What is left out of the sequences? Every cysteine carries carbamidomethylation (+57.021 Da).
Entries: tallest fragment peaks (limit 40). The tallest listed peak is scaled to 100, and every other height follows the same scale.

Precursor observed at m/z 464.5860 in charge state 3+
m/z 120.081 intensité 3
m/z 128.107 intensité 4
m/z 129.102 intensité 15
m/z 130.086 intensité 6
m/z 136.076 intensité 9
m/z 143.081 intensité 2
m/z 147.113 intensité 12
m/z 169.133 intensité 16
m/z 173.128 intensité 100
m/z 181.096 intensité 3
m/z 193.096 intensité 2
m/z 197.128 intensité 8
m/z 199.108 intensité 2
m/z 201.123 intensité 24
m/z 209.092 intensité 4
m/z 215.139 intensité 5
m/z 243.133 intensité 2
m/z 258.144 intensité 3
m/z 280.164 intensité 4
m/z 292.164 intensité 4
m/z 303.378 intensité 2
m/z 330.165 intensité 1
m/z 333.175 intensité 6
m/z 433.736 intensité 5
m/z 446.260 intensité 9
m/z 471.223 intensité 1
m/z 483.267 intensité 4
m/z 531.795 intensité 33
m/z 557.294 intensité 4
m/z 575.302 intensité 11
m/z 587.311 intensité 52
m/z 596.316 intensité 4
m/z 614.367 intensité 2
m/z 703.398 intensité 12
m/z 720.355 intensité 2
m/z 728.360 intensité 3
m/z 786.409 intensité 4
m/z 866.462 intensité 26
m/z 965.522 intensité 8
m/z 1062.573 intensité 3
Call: SLEPVYKELGEK [secure, 99%]
Mass error: +1.3 ppm | Bond coverage: 9 of 11 | Protein match: Protein disulfide-isomerase (PDIA3, A0A2B4RL32) | Location: 397-408 | Precursor neutral mass: 1390.736 Da
Peak assignments: 173.128 is a2; 587.311 is y10-H2O^2; 531.795 is y9^2; 866.462 is y7; 201.123 is b2; 169.133 is int(PV-CO); 129.102 is y1-H2O; 147.113 is y1; 703.398 is y6; 575.302 is y5; 136.076 is imm. Y; 446.260 is y4; 197.128 is int(PV); 965.522 is y8; 130.086 is y1-NH3; 333.175 is y3; 433.736 is y7^2; 215.139 is int(LE-CO); 483.267 is y8^2; 292.164 is int(YK); 557.294 is y5-H2O; 596.316 is y10^2; 1062.573 is y9; 258.144 is y2-H2O; 243.133 is int(LE); 330.165 is b3

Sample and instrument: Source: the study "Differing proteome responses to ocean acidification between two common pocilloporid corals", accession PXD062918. In terms of species, the sample is from Stylophora pistillata. Experimental condition: material: whole body tissue; treatment: seawater pCO2 ~940 ppm; time: 62 days; medium: seawater at 28 C; method: Q Exactive HF, label-free. The peptides result from digestion with trypsin. Tandem mass spectra were obtained by HCD.